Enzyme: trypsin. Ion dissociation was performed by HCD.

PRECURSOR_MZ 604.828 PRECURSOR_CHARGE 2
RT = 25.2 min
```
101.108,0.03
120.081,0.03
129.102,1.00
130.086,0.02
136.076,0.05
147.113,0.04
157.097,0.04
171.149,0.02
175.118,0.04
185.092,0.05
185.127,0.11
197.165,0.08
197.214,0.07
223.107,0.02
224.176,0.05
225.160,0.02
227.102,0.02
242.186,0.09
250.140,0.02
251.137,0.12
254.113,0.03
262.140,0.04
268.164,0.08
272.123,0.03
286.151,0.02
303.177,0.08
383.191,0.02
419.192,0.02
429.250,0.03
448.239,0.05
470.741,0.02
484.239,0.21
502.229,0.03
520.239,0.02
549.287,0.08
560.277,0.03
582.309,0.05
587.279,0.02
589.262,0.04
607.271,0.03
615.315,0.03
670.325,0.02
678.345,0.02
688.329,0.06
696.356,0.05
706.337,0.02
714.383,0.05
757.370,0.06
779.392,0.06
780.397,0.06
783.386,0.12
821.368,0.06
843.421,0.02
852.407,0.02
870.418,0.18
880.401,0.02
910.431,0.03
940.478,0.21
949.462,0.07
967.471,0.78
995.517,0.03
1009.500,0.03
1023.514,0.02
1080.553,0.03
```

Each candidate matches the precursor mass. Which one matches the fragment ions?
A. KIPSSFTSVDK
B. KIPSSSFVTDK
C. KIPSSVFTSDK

Which one? A, KIPSSFTSVDK.

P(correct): 99%
Peaks accounted for:
  101.108 a1
  120.081 imm F
  129.102 y1-18
  130.086 y1-17
  147.113 y1
  224.176 b2-18
  225.160 b2-17
  242.186 b2
  254.113 internal PSS-18
  262.140 y2
  272.123 internal PSS
  383.191 y7-18^2
  419.192 internal PSSF
  448.239 y4
  484.239 y9^2
  520.239 internal PSSFT
  549.287 y5
  607.271 internal PSSFTS
  678.345 y6-18
  696.356 y6
  783.386 y7
  852.407 y8-18
  870.418 y8
  949.462 y9-18
  967.471 y9
  1080.553 y10